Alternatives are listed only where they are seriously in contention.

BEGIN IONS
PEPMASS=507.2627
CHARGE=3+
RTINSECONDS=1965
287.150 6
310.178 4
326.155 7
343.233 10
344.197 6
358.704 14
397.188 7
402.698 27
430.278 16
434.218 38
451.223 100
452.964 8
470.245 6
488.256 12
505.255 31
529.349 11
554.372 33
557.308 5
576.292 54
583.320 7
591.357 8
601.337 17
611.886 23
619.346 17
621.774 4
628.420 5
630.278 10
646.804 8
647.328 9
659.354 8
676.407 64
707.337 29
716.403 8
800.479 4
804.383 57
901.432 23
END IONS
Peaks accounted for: 434.218 [y4], 505.255 [y5], 576.292 [y6], 707.337 [y7], 804.383 [y8], 402.698 [y8^2], 901.432 [y9], 451.223 [y9^2], 619.346 [b6], 716.403 [b7], 344.197 [b3-H2O], 488.256 [b5-H2O], 601.337 [b6-H2O], 326.155 [PPM internal], 397.188 [PPMA internal]
Leading candidate: FTLSGIPPMAAGMAR (probable)
Modified residues: none
Elemental formula: C67H110N18O18S2
Theoretical neutral mass: 1518.7687 Da
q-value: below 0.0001
Source protein: Chaperone protein HscA homolog (hscA, Q1D2G2)
Position in protein: 453-467
Precursor neutral mass: 1518.766 Da
Order not shown by the fragments: F1-I6, G12-R15

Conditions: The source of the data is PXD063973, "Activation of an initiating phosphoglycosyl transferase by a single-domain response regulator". The sample under study is from Myxococcus xanthus DK 1622. Conditions of this sample: strain: DK1622 background; material: cells. Protease used: trypsin. Mass spectrometer Orbitrap Exploris 480, fragmentation HCD.